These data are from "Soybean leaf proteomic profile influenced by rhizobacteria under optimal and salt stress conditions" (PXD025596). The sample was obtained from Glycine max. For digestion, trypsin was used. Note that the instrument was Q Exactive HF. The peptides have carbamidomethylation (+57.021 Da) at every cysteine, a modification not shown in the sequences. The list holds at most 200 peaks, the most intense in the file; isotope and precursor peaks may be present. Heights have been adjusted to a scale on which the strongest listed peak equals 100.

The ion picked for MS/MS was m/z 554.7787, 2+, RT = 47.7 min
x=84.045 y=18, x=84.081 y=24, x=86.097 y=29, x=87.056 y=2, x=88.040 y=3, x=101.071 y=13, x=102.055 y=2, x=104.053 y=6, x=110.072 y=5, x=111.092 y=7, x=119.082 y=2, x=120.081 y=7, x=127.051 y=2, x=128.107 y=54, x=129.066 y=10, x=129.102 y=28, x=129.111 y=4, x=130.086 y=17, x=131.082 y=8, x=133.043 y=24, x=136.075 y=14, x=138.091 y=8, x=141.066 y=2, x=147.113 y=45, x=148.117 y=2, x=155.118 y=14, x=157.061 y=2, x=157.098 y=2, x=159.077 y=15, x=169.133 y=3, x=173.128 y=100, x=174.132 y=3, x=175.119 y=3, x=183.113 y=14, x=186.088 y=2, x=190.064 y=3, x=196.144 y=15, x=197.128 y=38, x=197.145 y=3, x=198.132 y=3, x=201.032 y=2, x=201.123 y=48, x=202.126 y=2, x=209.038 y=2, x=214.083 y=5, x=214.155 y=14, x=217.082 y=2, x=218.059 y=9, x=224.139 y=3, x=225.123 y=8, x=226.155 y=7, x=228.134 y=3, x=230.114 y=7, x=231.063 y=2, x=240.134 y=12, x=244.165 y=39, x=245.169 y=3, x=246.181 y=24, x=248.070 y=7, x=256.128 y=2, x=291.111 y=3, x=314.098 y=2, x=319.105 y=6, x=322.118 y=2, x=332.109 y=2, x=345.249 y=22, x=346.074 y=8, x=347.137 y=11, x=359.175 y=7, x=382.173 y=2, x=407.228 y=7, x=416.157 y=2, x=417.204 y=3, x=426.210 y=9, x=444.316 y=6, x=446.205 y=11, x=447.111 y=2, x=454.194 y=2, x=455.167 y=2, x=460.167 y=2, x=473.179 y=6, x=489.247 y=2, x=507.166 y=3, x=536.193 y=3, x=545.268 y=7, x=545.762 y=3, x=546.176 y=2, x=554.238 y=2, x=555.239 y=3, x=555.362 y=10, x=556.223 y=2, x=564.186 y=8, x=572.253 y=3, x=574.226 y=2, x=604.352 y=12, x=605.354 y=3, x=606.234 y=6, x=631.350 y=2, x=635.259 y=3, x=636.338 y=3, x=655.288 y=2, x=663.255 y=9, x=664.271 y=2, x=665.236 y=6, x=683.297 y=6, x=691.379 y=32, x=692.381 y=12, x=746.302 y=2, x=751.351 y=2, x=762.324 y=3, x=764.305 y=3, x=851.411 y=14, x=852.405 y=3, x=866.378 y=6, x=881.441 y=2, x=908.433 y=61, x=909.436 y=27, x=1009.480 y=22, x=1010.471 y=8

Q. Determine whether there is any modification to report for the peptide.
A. No, none.

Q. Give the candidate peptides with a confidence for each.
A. VTGCSCVVVK - 99%

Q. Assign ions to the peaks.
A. 173.128 = a2+ | 908.433 = y8+ | 201.123 = b2+ | 147.113 = y1+ | 691.379 = y6+ | 129.102 = y1-H2O+ | 909.436 = y8+ M+1 | 133.043 = Imm-C(cam) | 84.081 = Imm-K-NH3 | 246.181 = y2+ | 1009.480 = y9+ | 345.249 = y3+ | 130.086 = y1-NH3+ | 159.077 = internal TG | 183.113 = b2-H2O+ | 851.411 = y7+ | 692.381 = y6+ M+1 | 240.134 = b3-H2O+ | 604.352 = y5+ | 347.137 = internal SCV | 446.205 = y8-NH3++ | 426.210 = y7++ | 218.059 = internal GC | 131.082 = internal TG-CO | 359.175 = internal CVV | 248.070 = internal CS | 444.316 = y4+ | 319.105 = internal TGC | 665.236 = b6+ | 764.305 = b7+ | 190.064 = internal GC-CO | 507.166 = internal CSCV | 174.132 = a2+ M+1 | 605.354 = y5+ M+1 | 417.204 = y7-H2O++ | 202.126 = b2+ M+1 | 141.066 = internal TG-H2O | 746.302 = b7-H2O+ | 148.117 = y1+ M+1